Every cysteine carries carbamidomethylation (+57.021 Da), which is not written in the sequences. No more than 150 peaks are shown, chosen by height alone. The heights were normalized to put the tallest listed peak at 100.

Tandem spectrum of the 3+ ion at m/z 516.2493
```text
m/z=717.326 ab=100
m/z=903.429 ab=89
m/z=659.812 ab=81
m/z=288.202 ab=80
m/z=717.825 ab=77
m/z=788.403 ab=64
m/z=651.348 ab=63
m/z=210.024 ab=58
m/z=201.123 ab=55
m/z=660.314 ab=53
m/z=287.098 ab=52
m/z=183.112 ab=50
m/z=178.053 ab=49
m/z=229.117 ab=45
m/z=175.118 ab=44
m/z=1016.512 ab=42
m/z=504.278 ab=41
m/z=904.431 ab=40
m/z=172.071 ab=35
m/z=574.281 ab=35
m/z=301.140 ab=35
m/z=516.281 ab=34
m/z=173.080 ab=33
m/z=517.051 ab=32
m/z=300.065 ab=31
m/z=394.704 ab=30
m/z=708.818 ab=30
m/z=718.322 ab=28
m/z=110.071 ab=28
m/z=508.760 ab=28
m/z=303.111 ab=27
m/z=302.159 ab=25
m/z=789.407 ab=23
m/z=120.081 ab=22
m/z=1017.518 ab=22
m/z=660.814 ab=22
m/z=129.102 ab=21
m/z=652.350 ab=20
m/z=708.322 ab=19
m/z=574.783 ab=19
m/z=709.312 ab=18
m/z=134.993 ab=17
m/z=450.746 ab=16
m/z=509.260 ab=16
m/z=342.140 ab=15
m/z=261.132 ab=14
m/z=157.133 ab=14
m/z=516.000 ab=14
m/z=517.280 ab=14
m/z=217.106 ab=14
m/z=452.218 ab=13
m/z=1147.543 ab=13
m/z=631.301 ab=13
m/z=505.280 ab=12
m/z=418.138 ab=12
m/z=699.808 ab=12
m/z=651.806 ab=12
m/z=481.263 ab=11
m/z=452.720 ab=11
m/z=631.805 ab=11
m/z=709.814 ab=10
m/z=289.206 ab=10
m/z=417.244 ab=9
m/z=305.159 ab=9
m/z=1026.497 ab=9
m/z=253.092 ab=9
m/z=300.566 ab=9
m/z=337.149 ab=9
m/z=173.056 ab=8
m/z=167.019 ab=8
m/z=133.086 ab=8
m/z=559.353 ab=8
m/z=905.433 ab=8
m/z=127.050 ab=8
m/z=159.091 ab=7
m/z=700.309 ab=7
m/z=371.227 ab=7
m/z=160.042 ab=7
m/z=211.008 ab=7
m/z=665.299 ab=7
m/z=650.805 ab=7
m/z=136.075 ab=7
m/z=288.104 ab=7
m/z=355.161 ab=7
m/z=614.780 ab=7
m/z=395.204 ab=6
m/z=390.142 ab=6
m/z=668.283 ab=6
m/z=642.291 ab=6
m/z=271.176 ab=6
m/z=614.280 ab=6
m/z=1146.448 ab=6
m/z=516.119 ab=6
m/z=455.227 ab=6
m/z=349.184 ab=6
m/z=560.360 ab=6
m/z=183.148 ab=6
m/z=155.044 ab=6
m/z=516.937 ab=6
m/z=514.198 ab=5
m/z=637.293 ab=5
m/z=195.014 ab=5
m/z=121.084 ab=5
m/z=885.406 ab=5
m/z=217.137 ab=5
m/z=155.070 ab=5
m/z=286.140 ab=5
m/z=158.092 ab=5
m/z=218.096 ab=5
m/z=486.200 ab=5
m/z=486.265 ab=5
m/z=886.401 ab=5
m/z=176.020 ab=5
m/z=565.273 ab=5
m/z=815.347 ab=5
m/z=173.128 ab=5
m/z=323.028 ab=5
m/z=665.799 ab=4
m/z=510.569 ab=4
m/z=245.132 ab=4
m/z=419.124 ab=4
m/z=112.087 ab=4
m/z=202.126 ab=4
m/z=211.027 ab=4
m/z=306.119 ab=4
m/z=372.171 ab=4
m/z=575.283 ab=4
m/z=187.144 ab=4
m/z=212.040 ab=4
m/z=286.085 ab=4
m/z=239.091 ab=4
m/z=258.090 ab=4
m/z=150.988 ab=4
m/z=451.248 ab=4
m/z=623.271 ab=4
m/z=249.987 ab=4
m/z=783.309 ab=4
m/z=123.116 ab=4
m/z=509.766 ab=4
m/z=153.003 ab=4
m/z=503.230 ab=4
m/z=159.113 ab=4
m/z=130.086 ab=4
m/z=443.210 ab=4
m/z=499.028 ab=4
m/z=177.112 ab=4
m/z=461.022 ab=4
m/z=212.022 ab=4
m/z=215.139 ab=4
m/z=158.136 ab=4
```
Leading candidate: LDGNMLDHFSELR [0.99]
Modifications: none
Formula: C66H103N19O22S
Calculated mass: 1545.7246 Da
Cleavages seen: 12 of 12
Protein: Clustered mitochondria protein homolog (Cluh, Q5SW19)
Residues: 93-105
Peptide ends: one end was not made by the enzyme
Residues whose order the peaks leave open: none
What each peak is:
imm H: 110.071
imm R-NH3: 112.087
imm F: 120.081
imm F isotope: 121.084
y1-NH3: 158.092
GN internal: 172.071
DG internal: 173.056
y1: 175.118
a2: 201.123
a2 isotope: 202.126
ML-CO internal: 217.137
b2: 229.117
ML internal: 245.132
DH internal: 253.092
y2-NH3: 271.176
b3: 286.140
DGN internal: 287.098
DGN internal isotope: 288.104
y2: 288.202
y2 isotope: 289.206
GNM internal: 303.111
y6++: 394.704
y6++ isotope: 395.204
y3: 417.244
DGNM internal: 418.138
y7-H2O++: 443.210
y7++: 452.218
y7++ isotope: 452.720
y4-H2O: 486.265
y4: 504.278
y4 isotope: 505.280
y8++: 508.760
y8++ isotope: 509.260
y8++ 2nd isotope: 509.766
precursor-NH3+++: 510.569
b5-NH3: 514.198
y9-H2O++: 565.273
y9++: 574.281
y9++ isotope: 574.783
y9++ 2nd isotope: 575.283
y10++: 631.301
y10++ isotope: 631.805
y11-H2O++: 650.805
y5: 651.348
y5 isotope: 652.350
y11++: 659.812
y11++ isotope: 660.314
y11++ 2nd isotope: 660.814
y12-H2O++: 708.322
y12-NH3++: 708.818
y12++: 717.326
y12++ isotope: 717.825
y12++ 2nd isotope: 718.322
y6: 788.403
y6 isotope: 789.407
y7: 903.429
y7 isotope: 904.431
y7 2nd isotope: 905.433
y8: 1016.512
y8 isotope: 1017.518
y9: 1147.543

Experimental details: The study's record names Homo sapiens and Mus musculus. Digestion protease: trypsin. Instrument for these spectra: Q Exactive.